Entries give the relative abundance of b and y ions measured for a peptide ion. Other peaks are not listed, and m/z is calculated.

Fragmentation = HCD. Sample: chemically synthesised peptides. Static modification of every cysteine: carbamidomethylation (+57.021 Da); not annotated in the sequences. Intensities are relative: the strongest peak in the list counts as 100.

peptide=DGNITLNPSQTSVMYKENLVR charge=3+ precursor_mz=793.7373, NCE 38
BEGIN PEAKS
173.0557   36 (b2)
175.1190   41 (y1)
274.1874   7 (y2)
287.0986   100 (b3)
387.2714   8 (y3)
400.1827   7 (b4)
501.2303   16 (b5)
501.3144   27 (y4)
630.3569   24 (y5)
758.4519   31 (y6)
777.9009   11 (y13^2)
826.4272   35 (y14^2)
883.4487   8 (y15^2)
921.5153   49 (y7)
1052.5558   61 (y8)
1151.6241   28 (y9)
1238.6561   44 (y10)
1339.7039   53 (y11)
1467.7625   11 (y12)
1554.7944   13 (y13)
1651.8472   15 (y14)
END PEAKS

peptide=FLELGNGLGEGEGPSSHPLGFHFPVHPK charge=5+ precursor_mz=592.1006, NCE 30
BEGIN PEAKS
147.1128   25 (y1)
244.1656   85 (y2)
261.1598   33 (b2)
381.2245   8 (y3)
390.2024   30 (b3)
431.2401   8 (y7^2)
560.3079   9 (b5)
561.9633   31 (y15^3)
577.3456   84 (y5)
580.9705   100 (y16^3)
638.3535   58 (y11^2)
642.9918   40 (y18^3)
705.0132   37 (y20^3)
706.8829   19 (y12^2)
724.4141   36 (y6)
731.3723   49 (b7)
750.3989   24 (y13^2)
793.9150   10 (y14^2)
842.4413   65 (y15^2)
870.9521   87 (y16^2)
935.4734   19 (y17^2)
963.9841   36 (y18^2)
1275.6997   24 (y11)
END PEAKS

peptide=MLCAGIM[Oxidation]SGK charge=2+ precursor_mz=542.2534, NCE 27
BEGIN PEAKS
147.1128   5 (y1)
204.1343   2 (y2)
245.1318   35 (b2)
291.1663   6 (y3)
405.1625   21 (b3)
420.1911   46 (y8^2)
438.2017   10 (y4)
476.1996   3 (b4)
476.7332   16 (y9^2)
551.2858   5 (y5)
608.3073   38 (y6)
646.3051   1 (b6)
679.3444   52 (y7)
793.3405   1 (b7)
839.3750   100 (y8)
952.4590   12 (y9)
END PEAKS

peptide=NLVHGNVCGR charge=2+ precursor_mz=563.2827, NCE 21
BEGIN PEAKS
228.1343   34 (b2)
232.1404   4 (y2)
327.2027   40 (b3)
392.1711   4 (y3)
400.1850   83 (y7^2)
449.7192   80 (y8^2)
464.2616   34 (b4)
506.2613   14 (y9^2)
521.2831   4 (b5)
605.2824   5 (y5)
662.3039   57 (y6)
734.3944   4 (b7)
799.3628   100 (y7)
894.4250   4 (b8)
898.4312   25 (y8)
END PEAKS

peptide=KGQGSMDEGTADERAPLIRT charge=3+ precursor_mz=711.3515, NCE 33
BEGIN PEAKS
120.0655   7 (y1)
186.1237   9 (b2)
276.1666   4 (y2)
300.1974   2 (y5^2)
314.1823   7 (b3)
371.2037   2 (b4)
389.2507   1 (y3)
413.7665   11 (y7^2)
458.2358   2 (b5)
478.2878   100 (y8^2)
535.8013   3 (y9^2)
571.3198   2 (y10^2)
589.2762   2 (b6)
599.3875   10 (y5)
621.8437   2 (y11^2)
650.3544   19 (y12^2)
670.4246   8 (y6)
704.3032   6 (b7)
714.8757   33 (y13^2)
731.8150   2 (b14^2)
772.3892   16 (y14^2)
833.3458   3 (b8)
837.9094   9 (y15^2)
872.4020   4 (b17^2)
881.4254   11 (y16^2)
909.9362   33 (y17^2)
928.9440   2 (b18^2)
955.5684   3 (y8)
973.9655   6 (y18^2)
1002.4762   41 (y19^2)
1177.4790   7 (b12)
END PEAKS

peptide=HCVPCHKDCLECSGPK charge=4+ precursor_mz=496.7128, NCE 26
BEGIN PEAKS
147.1128   3 (y1)
244.1656   10 (y2)
274.6285   7 (y5^2)
298.0968   11 (b2)
301.1870   14 (y3)
339.1498   1 (y6^2)
345.4814   4 (b8^3)
388.2191   30 (y4)
396.1574   3 (b6^2)
397.1653   25 (b3)
398.8249   6 (b9^3)
436.5196   19 (b10^3)
444.2008   3 (y11^3)
460.2049   6 (b7^2)
475.7072   1 (y8^2)
479.5338   33 (b11^3)
494.2180   5 (b4)
517.7184   9 (b8^2)
529.8953   13 (y13^3)
532.8773   11 (b12^3)
533.2206   10 (y9^2)
548.2497   100 (y5)
561.8880   1 (b13^3)
562.9181   4 (y14^3)
580.8951   3 (b14^3)
597.2681   12 (y10^2)
597.7337   21 (b9^2)
613.2461   1 (b15^3)
616.2616   11 (y15^3)
654.2758   19 (b10^2)
665.7975   34 (y11^2)
677.2923   66 (y6)
718.7971   13 (b11^2)
745.8129   8 (y12^2)
790.3763   5 (y7)
794.3392   16 (y13^2)
870.8391   2 (b14^2)
1065.4340   2 (y9)
END PEAKS